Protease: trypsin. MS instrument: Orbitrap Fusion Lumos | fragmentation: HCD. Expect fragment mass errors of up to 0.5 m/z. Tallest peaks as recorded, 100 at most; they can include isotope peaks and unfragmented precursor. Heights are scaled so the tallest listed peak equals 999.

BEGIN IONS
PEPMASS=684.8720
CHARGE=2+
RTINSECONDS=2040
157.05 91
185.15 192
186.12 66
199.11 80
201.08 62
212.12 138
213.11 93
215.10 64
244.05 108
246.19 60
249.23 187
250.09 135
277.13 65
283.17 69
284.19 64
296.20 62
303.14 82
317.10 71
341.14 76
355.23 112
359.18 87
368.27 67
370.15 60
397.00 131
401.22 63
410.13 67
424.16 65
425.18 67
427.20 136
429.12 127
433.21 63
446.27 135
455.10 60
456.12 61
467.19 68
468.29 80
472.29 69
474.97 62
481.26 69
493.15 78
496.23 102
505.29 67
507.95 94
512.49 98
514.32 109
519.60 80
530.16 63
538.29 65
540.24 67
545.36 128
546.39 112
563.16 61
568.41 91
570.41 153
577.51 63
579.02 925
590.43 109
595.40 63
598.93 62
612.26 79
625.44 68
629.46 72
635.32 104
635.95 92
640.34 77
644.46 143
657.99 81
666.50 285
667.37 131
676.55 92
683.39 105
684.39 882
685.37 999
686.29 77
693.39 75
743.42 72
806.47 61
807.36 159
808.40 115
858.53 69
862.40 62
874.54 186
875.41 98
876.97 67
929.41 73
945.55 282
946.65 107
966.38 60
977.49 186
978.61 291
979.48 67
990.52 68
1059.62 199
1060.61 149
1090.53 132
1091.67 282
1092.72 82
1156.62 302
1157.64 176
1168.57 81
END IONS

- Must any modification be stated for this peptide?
  No, none.

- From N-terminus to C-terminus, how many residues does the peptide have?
  The peptide is 13 residues long.

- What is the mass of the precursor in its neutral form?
  The m/z less the proton mass (1.00728), all multiplied by 2, is 1367.729 Da.

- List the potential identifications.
  * VLPNADDVVEAVK (almost certain)

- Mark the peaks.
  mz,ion
185.15,a2
246.19,y2
424.16,b4
446.27,y4
545.36,y5
579.02,y11++
644.46,y6
806.47,b8-H2O
807.36,b8-NH3
874.54,y8
875.41,y8 isotope
945.55,y9
946.65,y9 isotope
1059.62,y10
1060.61,y10 isotope
1156.62,y11
1157.64,y11 isotope

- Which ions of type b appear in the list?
  b4.

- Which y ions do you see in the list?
  y2, y4, y5, y6, y8, y9, y10 and y11.